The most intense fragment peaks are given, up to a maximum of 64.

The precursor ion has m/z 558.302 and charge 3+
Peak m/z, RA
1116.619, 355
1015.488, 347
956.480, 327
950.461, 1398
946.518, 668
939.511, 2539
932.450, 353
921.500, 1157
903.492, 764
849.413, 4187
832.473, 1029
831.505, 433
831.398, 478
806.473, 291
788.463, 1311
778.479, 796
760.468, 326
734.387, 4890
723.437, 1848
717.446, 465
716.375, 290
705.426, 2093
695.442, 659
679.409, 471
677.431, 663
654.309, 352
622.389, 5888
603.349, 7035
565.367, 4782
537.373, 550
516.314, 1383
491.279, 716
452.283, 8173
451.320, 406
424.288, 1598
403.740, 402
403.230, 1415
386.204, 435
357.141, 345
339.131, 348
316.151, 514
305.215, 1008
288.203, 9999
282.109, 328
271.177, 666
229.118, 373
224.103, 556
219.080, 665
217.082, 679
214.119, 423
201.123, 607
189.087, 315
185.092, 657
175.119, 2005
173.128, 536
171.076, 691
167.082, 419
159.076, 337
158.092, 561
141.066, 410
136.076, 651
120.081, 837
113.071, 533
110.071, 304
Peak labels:
mz,ion
288.203,y2
452.283,b1
603.349,y5
622.389,b3
734.387,y6
565.367,b2
849.413,y7
939.511,b6
705.426,b4-H2O
175.119,y1
723.437,b4
424.288,a1
403.230,y3
950.461,y8
516.314,y4
921.500,b6-H2O
305.215,intact tag
120.081,immonium F
217.082,TD internal
271.177,y2-NH3
219.080,MS internal
695.442,a4
201.123,SI internal
158.092,y1-NH3
537.373,a2
173.128,SI-CO internal
316.151,SID internal
831.398,y7-H2O
386.204,y3-NH3
141.066,GT-H2O internal
229.118,ID internal
932.450,y8-H2O
159.076,GT internal
189.087,TD-CO internal
806.473,b5-H2O
716.375,y6-H2O
Candidate peptides:
- (tmtpro)-FLGTTDMSIDLR | 99%
Modifications: a TMTpro tag on the N-terminus | Elemental formula: C67[13C]7H122N16[15N]2O23S | Calculated mass: 1671.8826 Da | Bond coverage: 11 of 11 | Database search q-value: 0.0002 | From protein: NACHT and WD repeat domain containing 2 (Nwd2, A0A0G2JZT1) | Stretches of unproven order: none

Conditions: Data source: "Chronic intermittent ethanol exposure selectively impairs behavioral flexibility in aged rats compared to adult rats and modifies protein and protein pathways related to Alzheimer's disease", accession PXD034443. Sample species: Rattus norvegicus. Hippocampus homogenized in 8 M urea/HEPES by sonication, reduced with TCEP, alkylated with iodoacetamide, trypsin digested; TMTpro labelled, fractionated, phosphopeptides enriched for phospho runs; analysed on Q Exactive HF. Experimental condition: material: hippocampus; time: aged (70 weeks old at start); tmt mix: ethanol gavage and water gavage rats; fraction: 7. Peptides were produced with trypsin as the protease. Acquisition was done on Q Exactive HF.